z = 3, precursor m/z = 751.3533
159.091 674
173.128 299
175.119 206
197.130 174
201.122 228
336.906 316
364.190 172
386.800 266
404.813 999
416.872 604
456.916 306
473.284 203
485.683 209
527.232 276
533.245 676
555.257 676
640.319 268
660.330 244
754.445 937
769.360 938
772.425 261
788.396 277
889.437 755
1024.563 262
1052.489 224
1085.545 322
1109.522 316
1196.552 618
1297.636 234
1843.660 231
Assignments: imm. W at 159.091, y1 at 175.119, b4 at 527.232, y9^2+ at 555.257, b5 at 640.319, y5 at 660.330, b6 at 769.360, y6 at 788.396, y7 at 889.437, y8 at 1052.489, y9 at 1109.522, y10 at 1196.552
Peptide matches:
1. HQNFIEWTSGYTQNEIER (confident)
PTMs: none
Molecular formula: C99H142N28O33
Theoretical neutral mass: 2251.0294 Da
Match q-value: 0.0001
Protein match: Uncharacterized protein JIP4 (JIP4, Q03361)
Residues: 372-389

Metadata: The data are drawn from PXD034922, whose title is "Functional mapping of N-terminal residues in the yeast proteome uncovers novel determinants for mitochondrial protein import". The sample was taken from Saccharomyces cerevisiae. Sample conditions: strain: BY4741; material: cells; genotype: NAT3-protein A tagged; treatment: bait Nat3p (NatB); extract: IgG affinity purification of translating ribosomes (sel-TRAP). The peptides result from digestion with trypsin. Mass spectrometer Q Exactive, fragmentation HCD.